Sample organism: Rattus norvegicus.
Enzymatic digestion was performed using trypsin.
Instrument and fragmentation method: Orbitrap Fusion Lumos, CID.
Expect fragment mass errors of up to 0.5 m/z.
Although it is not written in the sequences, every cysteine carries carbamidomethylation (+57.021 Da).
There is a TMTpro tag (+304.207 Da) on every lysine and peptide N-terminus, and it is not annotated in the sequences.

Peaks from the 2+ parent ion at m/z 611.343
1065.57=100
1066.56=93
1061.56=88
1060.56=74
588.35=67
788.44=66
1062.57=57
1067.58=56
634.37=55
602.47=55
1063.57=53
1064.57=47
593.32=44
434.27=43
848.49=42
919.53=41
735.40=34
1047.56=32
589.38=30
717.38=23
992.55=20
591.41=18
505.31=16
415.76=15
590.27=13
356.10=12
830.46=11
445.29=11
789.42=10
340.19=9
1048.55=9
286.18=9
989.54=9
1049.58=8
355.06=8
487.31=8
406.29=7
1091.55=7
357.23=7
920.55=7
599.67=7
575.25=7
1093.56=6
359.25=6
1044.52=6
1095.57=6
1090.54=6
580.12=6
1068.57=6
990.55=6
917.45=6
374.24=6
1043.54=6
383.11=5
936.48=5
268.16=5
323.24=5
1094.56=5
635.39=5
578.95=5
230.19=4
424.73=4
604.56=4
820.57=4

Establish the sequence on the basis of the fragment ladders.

The precursor ion (m/z 611.343, charge 2+) has a neutral mass of 1220.671 Da.

Here is the y series, read from the C-terminus and starting from water plus a proton (19.018):
y(n) 374.24: +355.22 = a gap, left open
y(n) 588.35: +214.11 = tentatively D + V, or L/I + T, order unknown
y(n) 717.38: +129.03 = E
y(n) 788.44: +71.06 = A
Delta (MH+ - last y): 433.24 = E with the terminal +304.21

b ladder as read from the N-terminus, with a proton (1.007) as the base:
b1 434.27: +433.26 = E with the terminal +304.21
b2 505.31: +71.04 = A
b3 634.37: +129.06 = E
b4 735.40: +101.03 = T
b5 848.49: +113.09 = L/I
b6 919.53: +71.04 = A
b7 1047.56: +128.03 = Q
Final b -> MH+ less water: 156.11 = R

The spectrum matches EAETLAQR, whose calculated mass is 1220.669 Da. The mass differences alone cannot distinguish L from I.

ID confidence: 99%
Fragment assignments: y_5 at 588.35 | y_7 at 788.44 | b_3 at 634.37 | p-H2O²⁺ at 602.47 | b_1 at 434.27 | b_5 at 848.49 | b_6 at 919.53 | b_4 at 735.40 | b_7 at 1047.56 | y_5 isotope at 589.38 | y_6 at 717.38 | b_2 at 505.31 | b_5-H2O at 830.46 | y_7 isotope at 789.42 | b_7 isotope at 1048.55 | y_2-NH3 at 286.18 | a_1 at 406.29 | b_6 isotope at 920.55 | y_6²⁺ at 359.25 | y_3 at 374.24 | b_3 isotope at 635.39 | a_5 at 820.57